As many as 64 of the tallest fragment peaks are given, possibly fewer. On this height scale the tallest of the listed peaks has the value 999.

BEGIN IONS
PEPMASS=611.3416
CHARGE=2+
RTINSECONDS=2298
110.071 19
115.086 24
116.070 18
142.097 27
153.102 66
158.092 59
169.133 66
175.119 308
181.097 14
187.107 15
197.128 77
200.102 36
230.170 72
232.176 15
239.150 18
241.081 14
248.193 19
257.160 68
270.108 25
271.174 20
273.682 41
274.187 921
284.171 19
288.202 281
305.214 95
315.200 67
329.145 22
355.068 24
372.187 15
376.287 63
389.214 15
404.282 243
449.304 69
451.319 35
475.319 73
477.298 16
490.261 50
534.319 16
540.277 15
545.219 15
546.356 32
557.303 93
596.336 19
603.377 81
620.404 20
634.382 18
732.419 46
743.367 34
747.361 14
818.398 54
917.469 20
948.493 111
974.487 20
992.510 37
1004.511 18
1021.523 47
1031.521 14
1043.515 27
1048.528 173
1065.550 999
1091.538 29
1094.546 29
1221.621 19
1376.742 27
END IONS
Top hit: (tmtpro)-VAQETDVR (prob. 0.99)
Mods: a TMTpro tag on the N-terminus | Molecular formula: C45[13C]7H89N13[15N]2O18 | Calculated mass: 1220.6686 Da | Precursor error: +0.1 ppm | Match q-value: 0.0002 | Protein match: DNA repair protein RAD50 (Rad50, P70388) | Order taken from the database: none
Annotation: 274.187 -> y2, 175.119 -> y1, 404.282 -> b1, 948.493 -> b6, 305.214 -> cleaved tag, 603.377 -> b3, 475.319 -> b2, 257.160 -> y2-NH3, 376.287 -> a1, 158.092 -> y1-NH3, 818.398 -> y7, 490.261 -> y4, 732.419 -> b4, 200.102 -> internal AQ, 329.145 -> internal AQE, 389.214 -> y3, 372.187 -> y3-NH3, 747.361 -> y6

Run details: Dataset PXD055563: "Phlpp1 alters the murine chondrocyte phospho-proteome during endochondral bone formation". The biological material was derived from Mus musculus. Conditions of this sample: material: chondrocytes; extract: total protein (unenriched); fraction: 03. The protein sample was treated with trypsin for digestion. The peptides were measured on Orbitrap Fusion Lumos.